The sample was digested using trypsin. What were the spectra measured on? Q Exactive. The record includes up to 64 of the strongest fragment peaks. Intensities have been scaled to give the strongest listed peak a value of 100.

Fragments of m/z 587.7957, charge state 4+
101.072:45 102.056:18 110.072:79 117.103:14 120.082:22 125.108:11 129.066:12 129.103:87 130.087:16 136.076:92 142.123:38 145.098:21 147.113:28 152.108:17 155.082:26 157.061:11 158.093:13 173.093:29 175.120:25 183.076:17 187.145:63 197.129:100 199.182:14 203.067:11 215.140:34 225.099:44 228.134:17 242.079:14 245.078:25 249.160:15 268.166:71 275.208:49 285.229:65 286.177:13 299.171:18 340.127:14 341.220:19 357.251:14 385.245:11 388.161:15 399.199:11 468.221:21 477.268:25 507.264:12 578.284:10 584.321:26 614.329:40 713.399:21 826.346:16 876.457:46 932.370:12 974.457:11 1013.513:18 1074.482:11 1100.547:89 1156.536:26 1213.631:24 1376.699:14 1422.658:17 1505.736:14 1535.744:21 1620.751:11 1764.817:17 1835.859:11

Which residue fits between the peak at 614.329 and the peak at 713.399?
The spacing of 99.070 matches valine (V), whose residue mass is 99.068.

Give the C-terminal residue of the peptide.
K, that is, lysine.

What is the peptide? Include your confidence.
LTAVQAGSDEYISHYVHSDKK
Confidence: 0.99

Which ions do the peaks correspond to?
m/z 101.072: imm(Q)
m/z 102.056: imm(E)
m/z 110.072: imm(H)
m/z 129.066: AG internal
m/z 129.103: y1-H2O+
m/z 130.087: y1-NH3+
m/z 136.076: imm(Y)
m/z 145.098: TA-CO internal
m/z 147.113: y1+
m/z 155.082: TA-H2O internal
m/z 173.093: TA internal
m/z 187.145: a2+
m/z 197.129: b2-H2O+
m/z 203.067: SD internal
m/z 215.140: b2+
m/z 225.099: SH internal
m/z 228.134: VQ internal
m/z 245.078: DE internal
m/z 268.166: b3-H2O+
m/z 275.208: y2+
m/z 286.177: b3+
m/z 299.171: AVQ internal
m/z 340.127: HSD internal
m/z 357.251: a4+
m/z 385.245: b4+
m/z 388.161: SHY internal
m/z 468.221: HSDK internal
m/z 477.268: y4+
m/z 507.264: y8++
m/z 614.329: y5+
m/z 713.399: y6+
m/z 876.457: y7+
m/z 1013.513: y8+
m/z 1100.547: y9+
m/z 1213.631: y10+
m/z 1376.699: y11+
m/z 1505.736: y12+
m/z 1620.751: y13+
m/z 1764.817: y15+
m/z 1835.859: y16+

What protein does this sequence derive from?
Elongation factor Ts (tsf, A0AA87TEG1, Treponema medium), residues 131 to 151.

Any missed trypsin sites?
1 missed: after K20.

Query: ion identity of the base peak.
Ion: b2-H2O+. m/z: 197.129. Corresponds to the first 2 residues (LT), charge 1+ after loss of water.